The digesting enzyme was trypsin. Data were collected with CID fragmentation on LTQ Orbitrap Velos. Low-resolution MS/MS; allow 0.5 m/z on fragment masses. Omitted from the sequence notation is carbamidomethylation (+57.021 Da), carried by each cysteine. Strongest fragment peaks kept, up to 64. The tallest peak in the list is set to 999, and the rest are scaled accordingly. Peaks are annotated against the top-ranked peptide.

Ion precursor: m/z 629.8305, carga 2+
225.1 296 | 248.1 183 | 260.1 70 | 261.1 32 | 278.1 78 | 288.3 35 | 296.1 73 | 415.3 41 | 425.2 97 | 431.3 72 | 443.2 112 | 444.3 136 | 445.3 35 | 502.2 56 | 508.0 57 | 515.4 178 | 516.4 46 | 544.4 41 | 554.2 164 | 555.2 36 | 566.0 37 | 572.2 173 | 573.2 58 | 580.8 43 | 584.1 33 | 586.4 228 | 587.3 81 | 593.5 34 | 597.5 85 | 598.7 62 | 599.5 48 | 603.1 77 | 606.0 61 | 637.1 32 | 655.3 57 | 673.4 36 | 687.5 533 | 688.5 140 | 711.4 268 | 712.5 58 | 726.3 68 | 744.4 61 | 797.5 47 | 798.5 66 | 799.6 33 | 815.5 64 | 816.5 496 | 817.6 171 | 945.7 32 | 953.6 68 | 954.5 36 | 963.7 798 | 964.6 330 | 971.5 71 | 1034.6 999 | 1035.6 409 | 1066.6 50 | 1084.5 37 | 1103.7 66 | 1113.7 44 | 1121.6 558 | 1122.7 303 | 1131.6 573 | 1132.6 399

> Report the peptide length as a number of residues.
Peptide length = 12 residues.

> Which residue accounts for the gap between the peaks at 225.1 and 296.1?
gap=71.0; residue=alanine (A); residue mass=71.0

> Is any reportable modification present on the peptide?
None.

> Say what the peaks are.
225.1: b(2), 278.1: b(3)-18, 288.3: y(2), 296.1: b(3), 415.3: a(4), 425.2: b(4)-18, 443.2: b(4), 444.3: y(4), 445.3: y(4) iso1, 515.4: y(5), 516.4: y(5) iso1, 544.4: a(5), 554.2: b(5)-18, 572.2: b(5), 573.2: b(5) iso1, 586.4: y(6), 587.3: y(6) iso1, 655.3: b(6)-18, 673.4: b(6), 687.5: y(7), 688.5: y(7) iso1, 726.3: b(7)-18, 744.4: b(7), 797.5: b(8)-18, 798.5: y(8)-18, 799.6: y(8)-18 iso1, 815.5: b(8), 816.5: y(8), 817.6: y(8) iso1, 953.6: b(10)-18, 954.5: b(10)-18 iso1, 963.7: y(9), 964.6: y(9) iso1, 971.5: b(10), 1034.6: y(10), 1035.6: y(10) iso1, 1066.6: b(11)-18, 1084.5: b(11), 1103.7: y(11)-18, 1121.6: y(11), 1122.7: y(11) iso1

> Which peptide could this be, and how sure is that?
{"HSAFETAAGVLR": 0.99}